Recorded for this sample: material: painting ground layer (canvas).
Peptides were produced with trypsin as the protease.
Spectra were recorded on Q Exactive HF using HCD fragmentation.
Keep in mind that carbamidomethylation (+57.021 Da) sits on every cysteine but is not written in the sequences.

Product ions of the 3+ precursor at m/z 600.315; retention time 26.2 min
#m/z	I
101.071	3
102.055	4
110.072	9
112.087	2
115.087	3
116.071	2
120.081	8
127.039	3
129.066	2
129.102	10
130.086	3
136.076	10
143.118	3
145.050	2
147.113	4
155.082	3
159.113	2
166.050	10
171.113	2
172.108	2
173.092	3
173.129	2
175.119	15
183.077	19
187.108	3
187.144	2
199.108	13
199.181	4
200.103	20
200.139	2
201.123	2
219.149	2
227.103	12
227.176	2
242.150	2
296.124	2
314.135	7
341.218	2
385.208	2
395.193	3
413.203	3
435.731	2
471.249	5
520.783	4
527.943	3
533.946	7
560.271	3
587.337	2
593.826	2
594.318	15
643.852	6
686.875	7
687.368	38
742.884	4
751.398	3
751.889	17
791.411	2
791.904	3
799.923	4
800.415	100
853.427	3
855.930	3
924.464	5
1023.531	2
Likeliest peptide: AQPESVFVAGPQ[Deamidated]QQRR 80%; else AQPESVFVAGPQQQ[Deamidated]RR 10%; else AQPESVFVAGPQQ[Deamidated]QRR 10%
The doubt is over which residue is modified.
Measured neutral mass: 1797.923 Da
Fragment ions (first sequence): 175.119: y1+; 587.337: y4+; 435.731: y7++; 471.249: y8++; 520.783: y9++; 594.318: y10++; 643.852: y11++; 687.368: y12++; 751.889: y13++; 800.415: y14++; 533.946: y14+++; 200.103: b2+; 853.427: y7-NH3+; 924.464: y8-NH3+; 1023.531: y9-NH3+; 742.884: y13-H2O++; 791.411: y14-H2O++; 791.904: y14-NH3++; 855.930: y15-NH3++; 183.077: b2-NH3+; 172.108: a2+; 129.066: internal-AG; 143.118: internal-VA-CO; 155.082: internal-GP; 159.113: internal-SV-CO; 171.113: internal-VA; 187.108: internal-SV; 199.108: internal-PE-CO; 227.103: internal-PE; 296.124: internal-PES-H2O; 314.135: internal-PES; 413.203: internal-PESV; 560.271: internal-PESVF; 101.071: Q immonium; 102.055: E immonium; 112.087: R-NH3 immonium; 120.081: F immonium